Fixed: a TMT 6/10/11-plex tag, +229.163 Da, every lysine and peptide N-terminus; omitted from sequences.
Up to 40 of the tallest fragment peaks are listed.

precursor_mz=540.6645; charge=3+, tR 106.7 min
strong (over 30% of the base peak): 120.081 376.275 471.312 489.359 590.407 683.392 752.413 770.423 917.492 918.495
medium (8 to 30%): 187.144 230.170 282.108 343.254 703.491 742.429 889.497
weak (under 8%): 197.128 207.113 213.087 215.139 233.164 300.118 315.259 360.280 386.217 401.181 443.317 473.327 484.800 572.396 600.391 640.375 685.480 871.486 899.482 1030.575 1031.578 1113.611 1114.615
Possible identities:
1. IQPDSFLTLK (99%)
Chemical formula: C70[13C]8H128N14[15N]2O20
Theoretical neutral mass: 1618.9700 Da
Intensity explained: 94%
Bond coverage: 8 of 9
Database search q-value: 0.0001
Neutral mass: 1618.972 Da
Residues the ladder does not order: P3-D4
Matched peaks: 120.081 immonium F | 187.144 internal LT-CO | 197.128 internal LT-H2O | 213.087 internal PD | 215.139 internal LT | 230.170 tag ion | 282.108 internal PDS-H2O | 300.118 internal PDS | 315.259 a1+ | 343.254 b1+ | 376.275 y1+ | 443.317 a2+ | 471.312 b2+ | 489.359 y2+ | 572.396 y3-H2O+ | 590.407 y3+ | 683.392 b4+ | 685.480 y4-H2O+ | 703.491 y4+ | 742.429 a5+ | 752.413 b5-H2O+ | 770.423 b5+ | 889.497 a6+ | 899.482 b6-H2O+ | 917.492 b6+ | 918.495 b6+ iso1 | 1030.575 b7+ | 1113.611 b8-H2O+

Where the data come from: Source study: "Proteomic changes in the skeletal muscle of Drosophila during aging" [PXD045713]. Taxon: Drosophila melanogaster. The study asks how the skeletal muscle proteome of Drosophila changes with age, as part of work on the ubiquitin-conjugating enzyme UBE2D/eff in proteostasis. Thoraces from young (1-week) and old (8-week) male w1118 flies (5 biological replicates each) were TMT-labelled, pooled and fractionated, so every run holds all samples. Experimental condition: run type: fraction series; strain: w1118; material: thorax (skeletal muscle), male; mixed conditions: age 1 week and 8 weeks; fraction: 6. Digestion was done with trypsin. Fragment spectra were generated by HCD and measured on Orbitrap Fusion.